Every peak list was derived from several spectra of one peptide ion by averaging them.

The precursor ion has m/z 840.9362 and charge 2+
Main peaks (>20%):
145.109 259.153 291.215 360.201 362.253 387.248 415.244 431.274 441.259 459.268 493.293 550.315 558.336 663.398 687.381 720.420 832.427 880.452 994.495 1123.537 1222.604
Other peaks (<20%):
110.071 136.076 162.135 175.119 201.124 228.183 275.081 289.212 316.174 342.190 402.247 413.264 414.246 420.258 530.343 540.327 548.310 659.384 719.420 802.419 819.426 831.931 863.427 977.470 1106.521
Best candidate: [iTRAQ4plex]-NTVVENC[Carbamidomethyl]GLGMAK[iTRAQ4plex]
Probability correct: 99%
Lower-ranked matches: none in contention
Matched intensity: 83%; Bond coverage: 12 of 12; From protein: Chloroquine resistance transporter (CRT, Q8IBZ9); Protein positions: 295-307; Stretches of unproven order: none
Assignments: [(291.22, "y1"), (362.25, "y2"), (493.29, "y3"), (550.32, "y4"), (663.40, "y5"), (720.42, "y6"), (880.45, "y7"), (994.50, "y8"), (1123.54, "y9"), (1222.60, "y10"), (259.15, "b1"), (360.20, "b2"), (459.27, "b3"), (558.34, "b4"), (687.38, "b5"), (863.43, "y7-NH3"), (977.47, "y8-NH3"), (1106.52, "y9-NH3"), (342.19, "b2-H2O"), (441.26, "b3-H2O"), (540.33, "b4-H2O"), (431.27, "a3"), (530.34, "a4"), (659.38, "a5"), (831.93, "prec-H2O++"), (832.43, "prec-NH3++"), (201.12, "internal TV"), (275.08, "internal NC[Carbamidomethyl]"), (145.11, "whole tag")]

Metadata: The biological material was derived from Plasmodium falciparum. Fragmentation method: HCD.